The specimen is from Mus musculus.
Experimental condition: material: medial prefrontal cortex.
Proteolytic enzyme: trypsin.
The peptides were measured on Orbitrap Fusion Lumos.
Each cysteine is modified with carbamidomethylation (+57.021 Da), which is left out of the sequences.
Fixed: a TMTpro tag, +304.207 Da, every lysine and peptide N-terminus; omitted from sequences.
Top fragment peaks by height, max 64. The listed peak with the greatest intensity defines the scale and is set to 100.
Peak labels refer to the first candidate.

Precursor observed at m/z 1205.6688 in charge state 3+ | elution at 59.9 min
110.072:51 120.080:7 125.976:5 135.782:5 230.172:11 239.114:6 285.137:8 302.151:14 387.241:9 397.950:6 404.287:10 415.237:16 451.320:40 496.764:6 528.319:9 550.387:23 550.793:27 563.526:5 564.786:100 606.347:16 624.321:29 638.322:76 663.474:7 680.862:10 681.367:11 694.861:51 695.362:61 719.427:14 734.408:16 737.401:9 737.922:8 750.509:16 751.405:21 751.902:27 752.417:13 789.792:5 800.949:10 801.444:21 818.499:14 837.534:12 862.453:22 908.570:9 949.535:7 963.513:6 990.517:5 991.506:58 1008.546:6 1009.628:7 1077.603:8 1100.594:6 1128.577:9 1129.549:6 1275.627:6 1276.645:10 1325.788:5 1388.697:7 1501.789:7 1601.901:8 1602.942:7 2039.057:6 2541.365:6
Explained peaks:
imm(H)	110.072
imm(F)	120.080
int(HF)	285.137
int(PFG)	302.151
b1	404.287
int(PFGL)	415.237
y1	451.320
int(PFGLL)	528.319
y2	550.387
b7(2+)	564.786
b8(2+)	638.322
y3	663.474
b9(2+)	694.861
b9(2+) M+1	695.362
b4	734.408
y4	750.509
b10(2+)	751.405
b10(2+) M+1	751.902
b11(2+)	800.949
y5	837.534
b5	862.453
y6	908.570
a6	963.513
b6	991.506
y7	1009.628
b7	1128.577
b8	1275.627
b9	1388.697
b10	1501.789
Peptide candidates:
1. VNSEQEHFLIVPFGLLYSEVTASSLVK (probable, 90%)
Modified residues: only the fixed ones | Calculated monoisotopic mass: 3613.9893 Da | Precursor error: -1.3 ppm | Share of listed intensity explained: 70% | Bond coverage: 16 of 26 | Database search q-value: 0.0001 | Protein's organism: Mus musculus | Order not shown by the fragments: N2-E4, P12-V20